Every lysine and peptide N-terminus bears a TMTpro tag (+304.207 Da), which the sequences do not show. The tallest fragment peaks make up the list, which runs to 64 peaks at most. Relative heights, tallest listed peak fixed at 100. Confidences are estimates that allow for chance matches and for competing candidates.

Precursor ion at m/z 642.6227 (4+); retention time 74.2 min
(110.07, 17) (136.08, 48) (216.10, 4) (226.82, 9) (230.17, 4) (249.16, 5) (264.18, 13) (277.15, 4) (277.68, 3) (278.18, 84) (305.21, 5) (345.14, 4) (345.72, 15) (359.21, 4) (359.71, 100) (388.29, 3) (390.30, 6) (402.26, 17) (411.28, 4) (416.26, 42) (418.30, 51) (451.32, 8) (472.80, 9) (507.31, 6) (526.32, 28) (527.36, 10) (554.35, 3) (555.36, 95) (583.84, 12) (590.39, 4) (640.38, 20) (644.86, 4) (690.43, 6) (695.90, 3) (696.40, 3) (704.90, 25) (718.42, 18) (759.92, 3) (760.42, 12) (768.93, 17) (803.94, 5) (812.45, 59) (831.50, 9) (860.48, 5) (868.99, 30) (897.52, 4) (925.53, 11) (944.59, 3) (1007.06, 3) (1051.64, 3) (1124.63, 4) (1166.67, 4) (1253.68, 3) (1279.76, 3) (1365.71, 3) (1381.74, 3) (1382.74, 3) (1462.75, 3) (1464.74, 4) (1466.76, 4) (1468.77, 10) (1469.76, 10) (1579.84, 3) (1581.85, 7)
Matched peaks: [(451.32, "y1 +K"), (411.28, "y4++ +TIR"), (1051.64, "y6 +TE"), (526.32, "y6++"), (1166.67, "y7 +D"), (583.84, "y7++"), (1279.76, "y8 +L"), (640.38, "y8++"), (704.90, "y9++ +E"), (768.93, "y10++ +Q"), (812.45, "y11++ +S"), (868.99, "y12++ +L"), (925.53, "y13++ +L"), (1007.06, "y14++ +Y"), (418.30, "b1 +L"), (555.36, "b2 +H"), (278.18, "b2++"), (718.42, "b3 +Y"), (359.71, "b3++"), (831.50, "b4 +L"), (416.26, "b4++"), (944.59, "b5 +L"), (472.80, "b5++"), (644.86, "b8++ +SQE"), (590.39, "y2-NH3"), (695.90, "y9-H2O++"), (759.92, "y10-H2O++"), (760.42, "y10-NH3++"), (803.94, "y11-NH3++"), (860.48, "y12-NH3++"), (507.31, "b6-H2O++"), (390.30, "a1"), (527.36, "a2"), (690.43, "a3"), (216.10, "SQ internal"), (249.16, "YL-CO internal"), (277.15, "YL internal"), (345.14, "SQE internal"), (110.07, "imm. H"), (136.08, "imm. Y"), (305.21, "tag ion"), (696.40, "y9-H2O++ isotope")]
Interpretation: LHYLLSQELDTETIRK
Confidence: almost certain, 99%
PTMs: only the fixed ones; Monoisotopic mass: 2566.4616 Da; Precursor error: +0.0 ppm; Intensity explained: 86%; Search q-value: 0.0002; Neutral mass: 2566.462 Da; Stretches of unproven order: T11-E12, T13-R15

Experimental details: Enzyme used for proteolysis: trypsin. Instrument: Orbitrap Fusion Lumos.